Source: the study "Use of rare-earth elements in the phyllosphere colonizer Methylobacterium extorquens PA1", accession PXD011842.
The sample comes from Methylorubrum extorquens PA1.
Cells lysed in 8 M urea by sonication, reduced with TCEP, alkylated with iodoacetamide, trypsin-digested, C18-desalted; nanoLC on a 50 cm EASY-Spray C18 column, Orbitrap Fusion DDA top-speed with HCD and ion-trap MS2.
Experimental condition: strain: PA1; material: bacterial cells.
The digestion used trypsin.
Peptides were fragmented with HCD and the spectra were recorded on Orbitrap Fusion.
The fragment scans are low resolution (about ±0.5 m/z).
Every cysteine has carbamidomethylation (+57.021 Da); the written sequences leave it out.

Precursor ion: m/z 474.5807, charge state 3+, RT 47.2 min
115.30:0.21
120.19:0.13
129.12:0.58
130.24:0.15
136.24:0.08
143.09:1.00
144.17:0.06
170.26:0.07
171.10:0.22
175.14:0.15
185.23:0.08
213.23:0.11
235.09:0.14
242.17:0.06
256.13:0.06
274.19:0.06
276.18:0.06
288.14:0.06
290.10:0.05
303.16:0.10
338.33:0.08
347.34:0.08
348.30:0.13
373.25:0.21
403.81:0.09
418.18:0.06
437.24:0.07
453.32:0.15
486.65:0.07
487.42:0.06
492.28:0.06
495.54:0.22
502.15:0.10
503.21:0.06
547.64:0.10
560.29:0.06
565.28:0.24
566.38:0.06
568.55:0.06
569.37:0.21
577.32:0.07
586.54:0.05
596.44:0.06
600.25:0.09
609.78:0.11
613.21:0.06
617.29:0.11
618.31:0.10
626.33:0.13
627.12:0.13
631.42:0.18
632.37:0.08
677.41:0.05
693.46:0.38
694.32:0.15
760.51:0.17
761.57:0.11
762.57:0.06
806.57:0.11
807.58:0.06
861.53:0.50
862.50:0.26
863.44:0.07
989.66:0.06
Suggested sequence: GLDFKTEEEVVR, 99%
Modified residues: none | Elemental formula: C62H100N16O22 | Theoretical neutral mass: 1420.7198 Da | Error: +0.3 ppm | Bond coverage: 8 of 11 | Protein match: Elongation factor G (fusA, A9W4P8) | Position in protein: 290-301 | Taxon: Methylorubrum extorquens | Residues whose order the peaks leave open: G1-L2, D3-F4
Fragment assignments:
143.09 → a2
861.53 → y7
862.50 → y7+i
495.54 → y8^2
171.10 → b2
373.25 → y3
631.42 → y5
760.51 → y6
175.14 → y1
626.33 → y10^2
120.19 → immonium F
761.57 → y6+i
632.37 → y5+i
989.66 → y8
274.19 → y2